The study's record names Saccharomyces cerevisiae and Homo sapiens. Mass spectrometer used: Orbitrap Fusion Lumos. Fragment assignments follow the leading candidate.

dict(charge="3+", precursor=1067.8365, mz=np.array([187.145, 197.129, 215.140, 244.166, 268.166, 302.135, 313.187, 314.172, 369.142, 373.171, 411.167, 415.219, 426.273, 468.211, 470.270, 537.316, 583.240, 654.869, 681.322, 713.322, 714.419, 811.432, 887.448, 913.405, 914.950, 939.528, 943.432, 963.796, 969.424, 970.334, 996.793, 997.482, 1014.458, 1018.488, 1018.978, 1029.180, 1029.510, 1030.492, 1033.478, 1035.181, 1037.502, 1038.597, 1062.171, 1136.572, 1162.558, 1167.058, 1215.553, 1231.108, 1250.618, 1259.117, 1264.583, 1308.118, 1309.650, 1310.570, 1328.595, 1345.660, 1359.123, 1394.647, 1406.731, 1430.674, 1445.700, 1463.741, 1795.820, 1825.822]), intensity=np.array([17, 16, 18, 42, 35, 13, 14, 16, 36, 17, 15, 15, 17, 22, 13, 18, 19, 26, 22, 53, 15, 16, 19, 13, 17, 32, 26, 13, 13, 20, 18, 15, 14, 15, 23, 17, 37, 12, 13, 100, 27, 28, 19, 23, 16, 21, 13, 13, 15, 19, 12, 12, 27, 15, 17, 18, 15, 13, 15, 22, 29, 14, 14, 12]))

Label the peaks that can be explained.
{"187.145": "a2", "197.129": "b2-H2O", "215.140": "b2", "244.166": "y2", "268.166": "b3-H2O", "302.135": "internal-TAE", "313.187": "y3-H3PO4", "373.171": "internal-TAEA", "411.167": "y3", "415.219": "b4", "426.273": "y4-H3PO4", "470.270": "y8-H3PO4 2+", "654.869": "y12-H3PO4 2+", "811.432": "y7-H3PO4", "887.448": "b9", "913.405": "y16 2+", "914.950": "y17-H3PO4 2+", "939.528": "y8-H3PO4", "1033.478": "b21 2+", "1035.181": "prec-H3PO4 3+", "1037.502": "y8", "1038.597": "y9-H3PO4", "1062.171": "prec-NH3 3+", "1136.572": "y9", "1162.558": "b12", "1215.553": "y22 2+", "1259.117": "y24-H3PO4 2+", "1308.118": "y24 2+", "1309.650": "y25-H3PO4 2+", "1406.731": "y12", "1430.674": "b28-H3PO4 2+", "1445.700": "b15-H2O", "1463.741": "b15", "1795.820": "b18", "1825.822": "y16"}

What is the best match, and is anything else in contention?
ITAEATGKDTSSITSC(+57.02)GDGNVVKQEQLS(+79.97)PK
Est. probability: 99%
Next best: none

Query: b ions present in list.
b2, b4, b9, b12, b15, b18 and b21.

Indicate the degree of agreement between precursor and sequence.
Expected m/z 1067.8375; deviation -1.0 ppm.

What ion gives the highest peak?
m/z 1035.181 is identified as prec-H3PO4 3+, representing the whole peptide after loss of phosphoric acid.

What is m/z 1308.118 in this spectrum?
m/z 1308.118 = y24 2+; the last 24 residues (GKDTSSITSCGDGNVVKQEQLSPK), charge 2+.